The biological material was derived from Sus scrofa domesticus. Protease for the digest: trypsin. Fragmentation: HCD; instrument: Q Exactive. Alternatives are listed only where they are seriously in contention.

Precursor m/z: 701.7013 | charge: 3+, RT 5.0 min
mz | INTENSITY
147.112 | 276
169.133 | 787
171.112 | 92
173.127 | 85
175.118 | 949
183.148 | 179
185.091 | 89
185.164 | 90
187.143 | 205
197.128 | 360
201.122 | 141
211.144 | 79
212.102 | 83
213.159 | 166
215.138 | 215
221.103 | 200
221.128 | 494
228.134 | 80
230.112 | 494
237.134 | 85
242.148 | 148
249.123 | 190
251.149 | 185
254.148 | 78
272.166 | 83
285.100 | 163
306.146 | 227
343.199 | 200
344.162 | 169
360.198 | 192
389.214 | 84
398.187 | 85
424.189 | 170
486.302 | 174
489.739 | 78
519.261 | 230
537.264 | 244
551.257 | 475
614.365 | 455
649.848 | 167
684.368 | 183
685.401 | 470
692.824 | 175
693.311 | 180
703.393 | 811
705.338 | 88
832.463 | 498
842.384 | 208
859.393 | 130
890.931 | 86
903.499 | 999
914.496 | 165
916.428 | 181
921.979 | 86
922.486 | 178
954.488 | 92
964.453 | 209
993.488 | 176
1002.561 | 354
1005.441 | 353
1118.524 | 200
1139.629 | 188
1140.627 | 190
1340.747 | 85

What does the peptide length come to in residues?
20 amino acid residues.

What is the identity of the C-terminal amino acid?
Arginine (R).

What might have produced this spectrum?
PVM[Oxidation]EGPHTVHVAFAGAPITR
Certainty: 98%

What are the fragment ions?
169.133,a2
171.112,internal VA
173.127,internal TV-CO
175.118,y1
183.148,internal PI-CO
187.143,internal IT-CO
197.128,b2
201.122,internal TV
211.144,internal PI
215.138,internal IT
237.134,internal VH
343.199,y7^2+
344.162,b3
389.214,internal VAFA
424.189,b8-H2O^2+
486.302,y4
551.257,b10^2+
614.365,y6
685.401,y7
832.463,y8
903.499,y9
964.453,b9
1002.561,y10
1139.629,y11
1140.627,y11 M+1

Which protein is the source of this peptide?
Filamin C (FLNC, A0A8D0QL10), residues 443 to 462 (not unique: other genes encoding it, 10).

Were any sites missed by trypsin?
No, none.